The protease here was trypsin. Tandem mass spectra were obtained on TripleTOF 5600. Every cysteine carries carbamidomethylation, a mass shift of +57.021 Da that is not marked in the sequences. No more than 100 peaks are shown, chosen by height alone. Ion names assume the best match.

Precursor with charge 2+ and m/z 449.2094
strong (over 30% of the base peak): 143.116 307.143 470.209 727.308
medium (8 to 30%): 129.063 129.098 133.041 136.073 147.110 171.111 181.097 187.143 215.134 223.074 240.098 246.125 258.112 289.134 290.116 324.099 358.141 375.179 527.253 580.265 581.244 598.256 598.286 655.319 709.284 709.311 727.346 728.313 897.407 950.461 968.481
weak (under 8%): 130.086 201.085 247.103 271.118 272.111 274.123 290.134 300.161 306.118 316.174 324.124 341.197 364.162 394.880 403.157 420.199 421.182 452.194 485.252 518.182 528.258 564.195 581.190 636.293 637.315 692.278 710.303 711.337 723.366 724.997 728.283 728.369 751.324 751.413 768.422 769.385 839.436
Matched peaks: y(1)-NH3 (130.086), imm. C(cam) (133.041), imm. Y (136.073), a(2) (143.116), y(1) (147.110), b(2) (171.111), y(2)-H2O (289.134), y(2)-NH3 (290.116), b(3) (300.161), y(2) (307.143), internal YC (324.099), y(5)++ (364.162), y(3)-H2O (452.194), y(3) (470.209), y(4)-NH3 (581.244), y(4) (598.256), y(5)-H2O (709.311), y(5) (727.308), y(5) M+1 (728.313), prec (897.407)
Potential peptides: {"GIEQYCK": "strong"}
PTMs: only the fixed ones | Molecular formula: C38H60N10O13S | Calculated mass: 896.4062 Da | Error: -2.2 ppm | Explained intensity: 56% | Backbone bonds with an ion: 5 of 6 | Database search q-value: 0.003 | Measured neutral mass: 896.404 Da | Order not shown by the fragments: G1-I2